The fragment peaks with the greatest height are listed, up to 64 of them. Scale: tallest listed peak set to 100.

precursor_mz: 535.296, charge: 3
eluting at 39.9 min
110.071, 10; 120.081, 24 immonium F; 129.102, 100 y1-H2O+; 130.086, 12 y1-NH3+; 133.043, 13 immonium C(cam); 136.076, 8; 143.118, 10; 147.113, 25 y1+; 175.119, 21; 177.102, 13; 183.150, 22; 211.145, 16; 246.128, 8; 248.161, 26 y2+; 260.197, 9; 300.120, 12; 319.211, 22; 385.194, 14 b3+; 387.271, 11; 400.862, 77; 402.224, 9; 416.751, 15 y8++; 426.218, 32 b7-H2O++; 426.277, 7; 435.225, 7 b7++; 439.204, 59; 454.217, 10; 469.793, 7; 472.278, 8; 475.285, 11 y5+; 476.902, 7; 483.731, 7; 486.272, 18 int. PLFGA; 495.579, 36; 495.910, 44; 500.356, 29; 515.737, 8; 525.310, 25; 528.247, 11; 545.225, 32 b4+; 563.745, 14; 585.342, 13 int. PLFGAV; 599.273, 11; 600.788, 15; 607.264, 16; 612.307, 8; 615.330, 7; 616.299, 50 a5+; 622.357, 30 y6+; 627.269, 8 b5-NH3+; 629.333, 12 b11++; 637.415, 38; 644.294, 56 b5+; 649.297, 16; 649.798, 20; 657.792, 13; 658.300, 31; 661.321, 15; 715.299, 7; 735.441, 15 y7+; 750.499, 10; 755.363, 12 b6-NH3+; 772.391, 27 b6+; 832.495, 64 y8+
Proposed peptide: (+43.01)-RGQC(+57.02)VKPLFGAVTK, 75%
Measured neutral mass: 1602.866 Da

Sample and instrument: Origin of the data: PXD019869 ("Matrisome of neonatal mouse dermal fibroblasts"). Sample species: Mus musculus. Conditions of this sample: material: extracellular matrix deposited by neonatal dermal fibroblasts; genotype: wild type; extract: decellularized matrix, urea solubilized, deglycosylated, Lys-C/trypsin digest. Protease used: trypsin. The mass spectrometer used for acquisition was LTQ Orbitrap Velos.